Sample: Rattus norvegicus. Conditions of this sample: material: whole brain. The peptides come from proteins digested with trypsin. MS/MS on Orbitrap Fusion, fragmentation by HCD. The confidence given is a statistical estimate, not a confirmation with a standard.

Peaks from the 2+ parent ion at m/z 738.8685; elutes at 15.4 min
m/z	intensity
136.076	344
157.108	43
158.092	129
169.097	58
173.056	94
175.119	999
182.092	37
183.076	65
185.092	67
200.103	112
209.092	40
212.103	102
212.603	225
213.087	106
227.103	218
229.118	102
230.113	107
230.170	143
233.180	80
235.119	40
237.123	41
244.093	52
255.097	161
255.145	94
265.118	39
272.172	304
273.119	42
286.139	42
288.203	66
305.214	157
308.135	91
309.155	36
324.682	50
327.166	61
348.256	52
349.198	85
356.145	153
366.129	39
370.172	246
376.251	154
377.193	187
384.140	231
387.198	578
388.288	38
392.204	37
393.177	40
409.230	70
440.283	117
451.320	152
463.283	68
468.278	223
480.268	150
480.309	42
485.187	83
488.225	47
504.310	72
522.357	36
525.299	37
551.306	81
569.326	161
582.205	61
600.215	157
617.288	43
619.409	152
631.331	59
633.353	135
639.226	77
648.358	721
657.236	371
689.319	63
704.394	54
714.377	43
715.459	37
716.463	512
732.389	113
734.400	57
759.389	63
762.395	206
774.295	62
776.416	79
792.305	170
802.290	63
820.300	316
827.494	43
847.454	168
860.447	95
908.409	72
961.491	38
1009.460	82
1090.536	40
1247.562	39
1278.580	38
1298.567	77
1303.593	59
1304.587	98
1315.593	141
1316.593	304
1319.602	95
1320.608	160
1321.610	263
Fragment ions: y1 at 175.119, y3 at 387.198, y5 at 617.288, y7 at 908.409, y8 at 1009.460, b1 at 468.278, b2 at 569.326, b3 at 732.389, b4 at 860.447, b5 at 961.491, b6 at 1090.536, y1-H2O at 157.108, y1-NH3 at 158.092, y2-NH3 at 273.119, y3-NH3 at 370.172, b3-H2O at 714.377, a1 at 440.283, a3 at 704.394, internal-TYQ at 393.177, imm. Y at 136.076, intact tag at 305.214
Putative peptide: (tmtpro)-YTYQTEPDR, confident
PTMs: a TMTpro tag on the N-terminus
Calculated mass: 1475.7217 Da
Intensity explained: 28%
Bonds covered: 7 of 8
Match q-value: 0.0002
Measured neutral mass: 1475.722 Da
Order not fixed by the main ion series: P7-D8
Likely also present: (tmtpro)-AQEEPPAK(tmtpro), charge 2, m/z 739.43; its peaks: y1 at 451.320, b2 at 504.310, y2 at 522.357, y3 at 619.409, b3 at 633.353, y4 at 716.463, b4 at 762.395